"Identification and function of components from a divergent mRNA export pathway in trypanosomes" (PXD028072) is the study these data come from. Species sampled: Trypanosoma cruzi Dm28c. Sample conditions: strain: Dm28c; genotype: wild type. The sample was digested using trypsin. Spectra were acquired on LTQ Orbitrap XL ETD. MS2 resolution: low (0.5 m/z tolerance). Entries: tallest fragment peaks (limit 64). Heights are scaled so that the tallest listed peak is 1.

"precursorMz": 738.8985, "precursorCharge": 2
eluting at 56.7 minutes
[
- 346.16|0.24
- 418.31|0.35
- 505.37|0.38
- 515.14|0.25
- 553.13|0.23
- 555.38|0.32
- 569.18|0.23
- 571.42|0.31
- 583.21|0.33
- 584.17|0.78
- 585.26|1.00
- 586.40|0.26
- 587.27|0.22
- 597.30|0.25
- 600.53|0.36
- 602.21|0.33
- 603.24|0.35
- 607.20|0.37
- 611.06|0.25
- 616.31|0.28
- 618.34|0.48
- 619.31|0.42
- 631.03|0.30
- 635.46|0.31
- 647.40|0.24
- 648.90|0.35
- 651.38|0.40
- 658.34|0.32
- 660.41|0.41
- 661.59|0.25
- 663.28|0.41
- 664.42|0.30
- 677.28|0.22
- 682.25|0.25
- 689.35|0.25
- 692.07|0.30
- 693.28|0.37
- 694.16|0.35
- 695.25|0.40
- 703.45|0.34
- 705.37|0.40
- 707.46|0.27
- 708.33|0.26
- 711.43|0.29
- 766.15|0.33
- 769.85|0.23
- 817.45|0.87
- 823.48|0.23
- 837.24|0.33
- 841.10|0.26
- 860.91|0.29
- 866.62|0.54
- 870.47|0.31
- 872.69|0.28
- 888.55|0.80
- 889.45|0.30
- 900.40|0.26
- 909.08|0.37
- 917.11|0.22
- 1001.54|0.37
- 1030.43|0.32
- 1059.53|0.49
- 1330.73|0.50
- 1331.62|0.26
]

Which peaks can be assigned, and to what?
y4 = 418.31; y5 +S = 505.37; y6 +L = 618.34; y8 +AQ = 817.45; y9 +A = 888.55; y10 +L = 1001.54; b11 = 1059.53; b14 +SAL = 1330.73; y9+i = 889.45; b14+i = 1331.62

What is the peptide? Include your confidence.
1. SAETSLAAQLSSALK [0.99]

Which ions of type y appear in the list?
y4, y5, y6, y8, y9 and y10.